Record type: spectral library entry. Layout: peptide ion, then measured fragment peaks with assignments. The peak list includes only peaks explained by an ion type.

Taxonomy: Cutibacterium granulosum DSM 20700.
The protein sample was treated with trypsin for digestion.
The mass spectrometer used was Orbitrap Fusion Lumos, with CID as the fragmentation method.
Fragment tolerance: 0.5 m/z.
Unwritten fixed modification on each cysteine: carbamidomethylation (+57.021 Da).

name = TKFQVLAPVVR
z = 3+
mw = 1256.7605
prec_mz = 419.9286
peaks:
(175.15 2.8) "y1";
(235.69 18.5) "y4++";
(271.15 6.0) "y5++";
(274.23 4.0) "y2";
(359.31 16.3) "b6++ or b3-H2O";
(373.29 2.9) "y3";
(394.84 40.9) "b7++";
(470.30 100.0) "y4";
(471.26 26.6) "y4 isotope";
(505.26 4.8) "b4";
(515.02 15.6) "y9++";
(541.35 39.1) "y5";
(604.41 20.5) "b5";
(605.37 5.9) "b5 isotope";
(654.45 10.4) "y6";
(655.45 2.8) "y6 isotope";
(717.43 9.4) "b6";
(788.44 14.1) "b7";
(789.57 4.8) "b7 isotope"
Reliability: high

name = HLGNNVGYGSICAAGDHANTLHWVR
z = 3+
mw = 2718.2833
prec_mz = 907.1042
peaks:
(290.19 8.7) "b3-H2O";
(460.29 26.7) "y3";
(536.29 6.7) "b5";
(567.40 28.7) "y9++";
(597.36 40.4) "y4";
(618.30 8.3) "b6-NH3";
(635.38 24.4) "b6";
(636.32 7.8) "b6 isotope";
(692.42 16.0) "b7";
(710.43 12.0) "y5";
(811.52 11.3) "y6";
(855.52 10.5) "b8";
(895.65 19.5) "y16-H2O++";
(898.20 18.2) "b18++";
(925.58 29.1) "y7";
(926.53 12.0) "y7 isotope";
(932.86 11.6) "y17++";
(996.59 16.1) "y8";
(1014.70 7.6) "y18++";
(1043.38 33.8) "y19++";
(1092.86 13.4) "y20++";
(1133.64 26.3) "y9";
(1134.47 11.6) "y9 isotope";
(1149.62 10.1) "y21++";
(1214.71 15.9) "b23-H2O++";
(1235.49 100.0) "y23++";
(1248.76 8.9) "y10";
(1273.31 20.0) "b24++";
(1305.72 7.5) "y11";
(1414.82 7.8) "b14";
(1586.82 22.0) "b16";
(1587.72 9.3) "b16 isotope"
Reliability: high

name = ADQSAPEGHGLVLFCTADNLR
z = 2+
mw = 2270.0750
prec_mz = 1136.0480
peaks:
(402.27 47.8) "b4 or y3";
(517.41 14.0) "y4";
(588.36 13.7) "y5";
(689.35 20.0) "y6";
(787.15 16.7) "y14++";
(832.43 12.4) "y7-NH3";
(849.48 59.3) "y7";
(850.44 25.2) "y7 isotope";
(865.50 13.8) "a9";
(875.46 13.8) "b9-H2O";
(891.28 18.6) "y16-H2O++";
(893.46 48.8) "b9";
(894.43 22.8) "b9 isotope";
(900.00 63.8) "y16++";
(935.78 29.2) "y17++ or b18++";
(950.49 20.6) "b10";
(979.50 16.6) "y8-NH3";
(996.59 78.7) "y8";
(997.57 44.3) "y8 isotope";
(1063.61 35.0) "b11";
(1064.56 26.3) "b11 isotope";
(1109.65 100.0) "y9";
(1110.58 86.7) "y9 isotope";
(1162.63 49.0) "b12";
(1163.68 33.8) "b12 isotope";
(1208.72 55.6) "y10";
(1209.71 43.5) "y10 isotope";
(1275.74 33.0) "b13";
(1276.71 32.5) "b13 isotope";
(1321.79 20.3) "y11";
(1322.83 17.2) "y11 isotope";
(1378.84 92.6) "y12";
(1379.85 96.8) "y12 isotope";
(1422.85 30.9) "b14";
(1423.84 23.7) "b14 isotope";
(1515.91 22.0) "y13";
(1516.92 19.0) "y13 isotope";
(1572.97 40.5) "y14";
(1573.93 44.0) "y14 isotope";
(1799.06 61.6) "y16";
(1800.02 80.4) "y16 isotope";
(1869.98 27.8) "b18 or y17"
Reliability: high

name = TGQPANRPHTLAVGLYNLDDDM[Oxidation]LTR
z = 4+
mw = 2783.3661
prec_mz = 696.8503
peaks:
(276.21 9.0) "y2";
(389.30 9.7) "y3";
(651.38 16.2) "y5";
(672.58 9.0) "b13++";
(757.75 100.0) "b15++";
(766.36 32.3) "y6";
(767.38 16.8) "y6 isotope";
(799.54 7.9) "b22+++";
(863.42 13.3) "y15++ or y7-H2O";
(881.44 86.0) "y7";
(882.45 37.4) "y7 isotope";
(895.86 36.9) "b17++";
(994.49 9.8) "y8"
Reliability: high